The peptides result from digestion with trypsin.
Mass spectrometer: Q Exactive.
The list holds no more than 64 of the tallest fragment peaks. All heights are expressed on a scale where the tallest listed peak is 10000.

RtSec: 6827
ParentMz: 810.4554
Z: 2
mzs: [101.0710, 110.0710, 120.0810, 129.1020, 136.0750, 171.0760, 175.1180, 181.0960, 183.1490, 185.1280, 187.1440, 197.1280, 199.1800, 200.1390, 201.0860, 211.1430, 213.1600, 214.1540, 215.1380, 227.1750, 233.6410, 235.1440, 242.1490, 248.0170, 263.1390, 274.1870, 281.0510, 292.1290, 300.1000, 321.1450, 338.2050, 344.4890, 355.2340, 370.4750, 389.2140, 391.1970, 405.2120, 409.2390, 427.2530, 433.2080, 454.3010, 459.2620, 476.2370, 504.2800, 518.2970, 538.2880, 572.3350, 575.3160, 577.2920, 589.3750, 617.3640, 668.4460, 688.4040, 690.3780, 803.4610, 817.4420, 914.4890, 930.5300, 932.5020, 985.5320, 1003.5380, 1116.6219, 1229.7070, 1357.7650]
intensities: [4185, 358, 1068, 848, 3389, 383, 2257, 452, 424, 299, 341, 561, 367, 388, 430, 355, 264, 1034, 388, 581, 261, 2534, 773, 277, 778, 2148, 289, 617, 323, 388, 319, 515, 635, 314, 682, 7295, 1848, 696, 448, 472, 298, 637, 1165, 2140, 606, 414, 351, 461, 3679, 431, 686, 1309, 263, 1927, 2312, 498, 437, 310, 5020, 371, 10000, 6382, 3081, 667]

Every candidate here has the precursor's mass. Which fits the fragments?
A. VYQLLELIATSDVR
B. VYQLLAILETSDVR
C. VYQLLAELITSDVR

Option C: VYQLLAELITSDVR. Matches (b and y ions) = 13 for A, 15 for B and 18 for C.

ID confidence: firm, 99%
Fragment assignments: y1 175.1180 | y2 274.1870 | y3 389.2140 | y5 577.2920 | y6 690.3780 | y7 803.4610 | y8 932.5020 | y9 1003.5380 | y10 1116.6219 | y11 1229.7070 | y12 1357.7650 | b2 263.1390 | b3 391.1970 | b4 504.2800 | b5 617.3640 | b6 688.4040 | b7 817.4420 | b8 930.5300 | y8-H2O 914.4890 | y9-H2O 985.5320 | a2 235.1440 | internal LA 185.1280 | internal IT-CO 187.1440 | internal IT-H2O 197.1280 | internal LL-CO 199.1800 | internal AE 201.0860 | internal QL-CO 214.1540 | internal IT 215.1380 | internal LL 227.1750 | internal QL 242.1490 | internal YQ 292.1290 | internal QLL 355.2340 | internal YQL 405.2120 | internal LLAE 427.2530 | internal YQLL 518.2970 | Q immonium 101.0710 | Y immonium 136.0750